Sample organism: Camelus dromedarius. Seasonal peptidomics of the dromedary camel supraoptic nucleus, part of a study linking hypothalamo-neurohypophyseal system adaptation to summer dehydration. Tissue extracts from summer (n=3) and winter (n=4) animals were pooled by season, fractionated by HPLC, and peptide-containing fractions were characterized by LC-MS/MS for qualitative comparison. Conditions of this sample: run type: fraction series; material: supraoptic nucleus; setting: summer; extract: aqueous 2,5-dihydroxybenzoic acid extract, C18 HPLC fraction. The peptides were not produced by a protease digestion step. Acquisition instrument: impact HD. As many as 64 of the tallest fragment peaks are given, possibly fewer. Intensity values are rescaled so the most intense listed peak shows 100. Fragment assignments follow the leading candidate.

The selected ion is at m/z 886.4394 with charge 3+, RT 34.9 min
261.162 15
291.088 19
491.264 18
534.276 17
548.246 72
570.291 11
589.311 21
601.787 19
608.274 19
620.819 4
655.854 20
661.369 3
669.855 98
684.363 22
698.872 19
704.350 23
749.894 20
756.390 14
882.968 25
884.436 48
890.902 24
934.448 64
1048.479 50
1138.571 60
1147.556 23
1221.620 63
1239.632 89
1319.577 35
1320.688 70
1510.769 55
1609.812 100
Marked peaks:
b14	1609.812
b11(2+)	669.855
b10	1239.632
y5	548.246
b11-18	1320.688
y8	934.448
b10-18	1221.620
b9	1138.571
b13	1510.769
y9	1048.479
y12	1319.577
y6	704.350
y10	1147.556
int. YKQA	491.264
b8(2+)	534.276
b2	261.162
Leading candidate: FIYSHYKQATVGDVNTERPGM(ox)LD (confidence 0.85)
PTMs: oxidation on M21; Elemental formula: C117H177N31O38S; Monoisotopic mass: 2656.2592 Da; Intensity explained: 75%; Bonds covered: 10 of 22; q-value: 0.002; Species: Camelus dromedarius; Observed mass: 2656.296 Da; Order not shown by the fragments: F1-I2, Y3-Q8, G12-D13, T16-E17, P19-D23